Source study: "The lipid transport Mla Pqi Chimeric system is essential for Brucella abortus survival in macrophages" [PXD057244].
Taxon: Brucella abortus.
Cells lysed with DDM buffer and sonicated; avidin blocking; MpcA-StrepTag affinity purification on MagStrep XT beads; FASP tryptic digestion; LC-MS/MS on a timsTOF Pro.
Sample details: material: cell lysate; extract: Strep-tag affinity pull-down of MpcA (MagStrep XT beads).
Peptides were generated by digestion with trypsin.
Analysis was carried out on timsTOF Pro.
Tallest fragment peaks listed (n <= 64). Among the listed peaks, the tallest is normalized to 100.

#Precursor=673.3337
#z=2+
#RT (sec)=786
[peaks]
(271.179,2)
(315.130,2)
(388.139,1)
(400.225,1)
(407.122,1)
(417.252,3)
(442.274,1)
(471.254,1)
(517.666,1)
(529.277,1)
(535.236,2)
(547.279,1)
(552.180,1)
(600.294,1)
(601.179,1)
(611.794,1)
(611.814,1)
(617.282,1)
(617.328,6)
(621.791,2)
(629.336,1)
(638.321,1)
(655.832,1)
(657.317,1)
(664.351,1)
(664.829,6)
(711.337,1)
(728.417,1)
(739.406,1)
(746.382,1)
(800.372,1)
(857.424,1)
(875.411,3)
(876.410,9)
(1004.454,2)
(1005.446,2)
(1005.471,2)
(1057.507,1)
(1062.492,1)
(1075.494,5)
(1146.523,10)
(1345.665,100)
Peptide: AKAAEEEAELER (0.99)
Elemental formula: C55H92N16O23; Theoretical neutral mass: 1344.6521 Da; Error: +0.5 ppm; Backbone bonds with an ion: 8 of 11; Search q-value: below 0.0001; Source protein: Dcp, peptidyl-dipeptidase Dcp (dcp, Q578Z9); Protein positions: 313-324; Species: Brucella abortus
Fragment ions:
271.18,b3
400.23,y3-NH3
417.25,y3
471.25,b5
600.29,b6
617.33,y5
664.83,precursor-NH3 2+
711.34,b7-H2O
746.38,y6
800.37,b8
875.41,y7
1004.45,y8
1075.49,y9
1146.52,y10
1345.67,precursor